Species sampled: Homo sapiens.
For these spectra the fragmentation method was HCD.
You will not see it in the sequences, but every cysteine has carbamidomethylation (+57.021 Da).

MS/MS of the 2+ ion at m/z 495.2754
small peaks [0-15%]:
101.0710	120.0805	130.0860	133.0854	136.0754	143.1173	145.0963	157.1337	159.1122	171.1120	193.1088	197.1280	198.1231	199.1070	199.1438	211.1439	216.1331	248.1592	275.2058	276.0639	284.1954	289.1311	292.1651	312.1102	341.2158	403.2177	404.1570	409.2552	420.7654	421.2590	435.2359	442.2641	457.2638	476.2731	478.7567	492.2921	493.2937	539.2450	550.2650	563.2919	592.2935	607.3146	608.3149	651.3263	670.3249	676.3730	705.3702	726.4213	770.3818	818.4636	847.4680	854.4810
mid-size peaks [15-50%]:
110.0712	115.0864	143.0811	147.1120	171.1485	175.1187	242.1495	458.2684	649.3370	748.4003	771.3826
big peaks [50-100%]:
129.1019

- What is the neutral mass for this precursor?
  Evaluating 2 × (m/z − 1.00728) gives 988.536 Da.

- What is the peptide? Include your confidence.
  (+43.01)-VVVVDCKK
Assignment confidence: 99%

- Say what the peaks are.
  y1 +K = 147.1120, y2 +K = 275.2058, y3 +C = 435.2359, y4 +D = 550.2650, y5 +V = 649.3370, y6 +V = 748.4003, y7 +V = 847.4680, b1 +(+43.01)-V = 143.0811, b2 +V = 242.1495, b3 +V = 341.2158, y1-H2O = 129.1019, y1-NH3 = 130.0860, a1 = 115.0864, int DCK = 404.1570